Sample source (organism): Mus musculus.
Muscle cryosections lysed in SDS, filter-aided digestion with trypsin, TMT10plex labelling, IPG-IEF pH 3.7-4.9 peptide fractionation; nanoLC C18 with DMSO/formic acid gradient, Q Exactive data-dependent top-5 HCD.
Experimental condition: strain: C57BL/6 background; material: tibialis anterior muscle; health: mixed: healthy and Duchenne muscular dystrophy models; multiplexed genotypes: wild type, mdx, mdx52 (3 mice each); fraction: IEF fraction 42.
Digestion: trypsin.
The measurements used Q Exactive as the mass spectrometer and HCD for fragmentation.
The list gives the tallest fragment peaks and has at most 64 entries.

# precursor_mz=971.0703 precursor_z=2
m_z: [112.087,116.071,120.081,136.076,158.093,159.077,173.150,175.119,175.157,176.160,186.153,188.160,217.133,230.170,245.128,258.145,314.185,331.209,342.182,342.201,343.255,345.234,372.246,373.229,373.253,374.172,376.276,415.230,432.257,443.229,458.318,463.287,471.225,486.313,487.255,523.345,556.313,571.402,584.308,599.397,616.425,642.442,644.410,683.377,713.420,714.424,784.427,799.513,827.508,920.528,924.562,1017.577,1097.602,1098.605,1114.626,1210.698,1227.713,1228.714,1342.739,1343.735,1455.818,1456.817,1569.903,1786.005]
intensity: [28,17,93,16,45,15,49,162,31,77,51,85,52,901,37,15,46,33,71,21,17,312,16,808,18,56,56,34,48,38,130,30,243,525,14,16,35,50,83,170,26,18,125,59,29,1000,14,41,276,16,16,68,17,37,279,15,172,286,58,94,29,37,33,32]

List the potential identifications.
[+229.1629]-E[+14.0157]LIDLPPFEIVTGVR
Confidence in the match: fairly confident, 90%
Close rivals: none found

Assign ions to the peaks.
175.119 [y1 +R], 331.209 [y3 +GV], 432.257 [y4 +T], 644.410 [y6 +IV], 920.528 [y8 +FE], 1017.577 [y9 +P], 1114.626 [y10 +P], 1227.713 [y11 +L], 1342.739 [y12 +D], 1455.818 [y13 +I], 373.229 [b1 +[+229.1629]-E[+14.0157]], 486.313 [b2 +L], 599.397 [b3 +I], 714.424 [b4 +D], 827.508 [b5 +L], 924.562 [b6 +P], 158.093 [y1-NH3], 314.185 [y3-NH3], 415.230 [y4-NH3], 1097.602 [y10-NH3], 345.234 [a1], 458.318 [a2], 571.402 [a3], 799.513 [a5], 159.077 [int. TG], 217.133 [int. PF-CO], 245.128 [int. PF], 258.145 [int. VTG], 342.182 [int. PPF], 342.201 [int. LID], 374.172 [int. PFE], 471.225 [int. PPFE], 487.255 [int. PFEI], 584.308 [int. PPFEI], 683.377 [int. PPFEIV], 112.087 [immonium R-NH3], 120.081 [immonium F], 230.170 [cleaved tag], 1343.735 [y12 13C], 1456.817 [y13 13C]